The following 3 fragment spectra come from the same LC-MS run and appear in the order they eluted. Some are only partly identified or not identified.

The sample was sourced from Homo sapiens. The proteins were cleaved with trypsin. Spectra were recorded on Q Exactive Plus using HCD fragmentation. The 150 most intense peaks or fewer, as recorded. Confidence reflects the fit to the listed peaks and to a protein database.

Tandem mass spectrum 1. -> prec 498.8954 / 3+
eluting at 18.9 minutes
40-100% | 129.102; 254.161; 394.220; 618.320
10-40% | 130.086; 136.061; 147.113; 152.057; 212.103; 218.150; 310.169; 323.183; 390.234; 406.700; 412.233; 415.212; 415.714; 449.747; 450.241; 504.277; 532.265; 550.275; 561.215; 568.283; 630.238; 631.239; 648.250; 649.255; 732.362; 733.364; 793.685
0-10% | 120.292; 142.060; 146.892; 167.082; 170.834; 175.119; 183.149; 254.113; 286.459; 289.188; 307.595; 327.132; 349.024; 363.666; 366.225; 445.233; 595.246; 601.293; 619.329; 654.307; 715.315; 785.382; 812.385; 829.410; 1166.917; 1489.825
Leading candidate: RPS[Phospho]ASSPNNNTAAK
Confidence: 95%
Mass error: +1.3 ppm; Matched intensity: 62%; Protein match: Lysine-specific demethylase PHF2 (PHF2, O75151)
Peak labels:
254.161	b2+
129.102	y1-H2O+
618.320	y6+
394.220	b4-H3PO4+
648.250	b6-H2O+
732.362	y7+
568.283	b6-H3PO4+
147.113	y1+
415.212	y8++
212.103	int PN
561.215	b5-H2O+
218.150	y2+
130.086	y1-NH3+
323.183	b3-H3PO4+
504.277	y5+
415.714	y8++ iso1
406.700	y8-NH3++
390.234	y4+
649.255	b6-H2O+ iso1
733.364	y7+ iso1
601.293	y6-NH3+
289.188	y3+
829.410	y8+
812.385	y8-NH3+

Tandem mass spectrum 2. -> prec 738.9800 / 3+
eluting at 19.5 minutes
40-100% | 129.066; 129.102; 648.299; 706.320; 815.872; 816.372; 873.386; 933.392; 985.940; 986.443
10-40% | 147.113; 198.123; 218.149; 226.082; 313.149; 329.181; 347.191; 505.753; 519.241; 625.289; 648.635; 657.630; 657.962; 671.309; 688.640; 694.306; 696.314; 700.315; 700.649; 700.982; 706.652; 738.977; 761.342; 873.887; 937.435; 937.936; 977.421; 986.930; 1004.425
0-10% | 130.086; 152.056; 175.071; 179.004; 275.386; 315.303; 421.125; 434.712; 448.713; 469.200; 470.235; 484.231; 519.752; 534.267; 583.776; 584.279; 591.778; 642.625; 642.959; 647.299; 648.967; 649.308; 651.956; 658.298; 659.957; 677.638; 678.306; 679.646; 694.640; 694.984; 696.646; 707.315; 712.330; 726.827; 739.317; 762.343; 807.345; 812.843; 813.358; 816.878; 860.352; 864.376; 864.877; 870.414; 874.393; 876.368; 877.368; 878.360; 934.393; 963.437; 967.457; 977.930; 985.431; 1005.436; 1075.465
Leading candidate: S[Phospho]SSKDSRPSQAAGDNQGDEAK
Confidence: 50%
Next best: SSS[Phospho]KDSRPSQAAGDNQGDEAK (prob. 45%); SS[Phospho]SKDSRPSQAAGDNQGDEAK (prob. 5%)
The fragments leave the site open.
Protein match: Thyroid hormone receptor-associated protein 3 (THRAP3, Q9Y2W1)
Peak labels, taking the likeliest candidate:
129.066	int AG
873.386	y17++
815.872	y16++
816.372	y16++ iso1
129.102	y1-H2O+
706.320	parent-H3PO4+++
933.392	y9+
761.342	y7+
218.149	y2+
873.887	y17++ iso1
937.435	y18++
706.652	parent-H3PO4+++ iso1
1004.425	y10+
347.191	y3+
329.181	y3-H2O+
519.241	y5+
625.289	y18+++
694.306	y14++
313.149	int PSQ
738.977	parent+++
937.936	y18++ iso1
147.113	y1+
1075.465	y11+
130.086	y1-NH3+
876.368	y8+
762.343	y7+ iso1
934.393	y9+ iso1
816.878	y16++ iso2
874.393	y17++ iso2
864.877	y17-NH3++
739.317	parent+++ iso1
647.299	y6+
864.376	y17-H2O++
1005.436	y10+ iso1
175.071	int SS
877.368	y8+ iso1

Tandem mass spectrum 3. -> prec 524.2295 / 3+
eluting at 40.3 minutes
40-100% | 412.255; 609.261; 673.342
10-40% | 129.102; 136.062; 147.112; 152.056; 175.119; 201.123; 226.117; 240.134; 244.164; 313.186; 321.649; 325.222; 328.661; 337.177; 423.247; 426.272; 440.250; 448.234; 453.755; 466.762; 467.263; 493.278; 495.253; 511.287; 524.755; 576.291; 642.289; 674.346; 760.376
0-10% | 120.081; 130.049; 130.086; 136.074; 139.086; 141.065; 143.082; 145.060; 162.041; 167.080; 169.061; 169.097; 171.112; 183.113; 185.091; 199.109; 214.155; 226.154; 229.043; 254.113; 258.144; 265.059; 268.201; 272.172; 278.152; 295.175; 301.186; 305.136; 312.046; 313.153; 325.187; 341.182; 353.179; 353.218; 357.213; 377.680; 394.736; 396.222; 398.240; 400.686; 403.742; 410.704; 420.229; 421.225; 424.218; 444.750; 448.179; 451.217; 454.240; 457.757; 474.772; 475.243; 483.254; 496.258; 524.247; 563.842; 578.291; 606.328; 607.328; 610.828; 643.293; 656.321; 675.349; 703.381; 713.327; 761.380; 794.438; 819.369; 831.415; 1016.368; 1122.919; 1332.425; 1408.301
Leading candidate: S[Phospho]PSVAAM[Oxidation]ASPQLC[Carbamidomethyl]R
Confidence: 95%
Mass error: -0.9 ppm; Matched intensity: 33%; Protein match: Isoform 2 of 3-mercaptopyruvate sulfurtransferase (MPST, P25325-2)
Peak labels:
673.342	y5+
674.346	y5+ iso1
495.253	b6-H3PO4+
337.177	y5++
175.119	y1+
448.234	y3+
240.134	int SVA-H2O
576.291	y4+
328.661	y5-NH3++
642.289	b7-H3PO4+
760.376	y6+
831.415	y7+
424.218	b5-H3PO4+
167.080	b2-H3PO4+
675.349	y5+ iso2
713.327	b8-H3PO4+
265.059	b2+
643.293	b7-H3PO4+ iso1
761.380	y6+ iso1
254.113	b3-H3PO4+
496.258	b6-H3PO4+ iso1
656.321	y5-NH3+
353.179	b4-H3PO4+
258.144	int SVA
313.153	int SPQ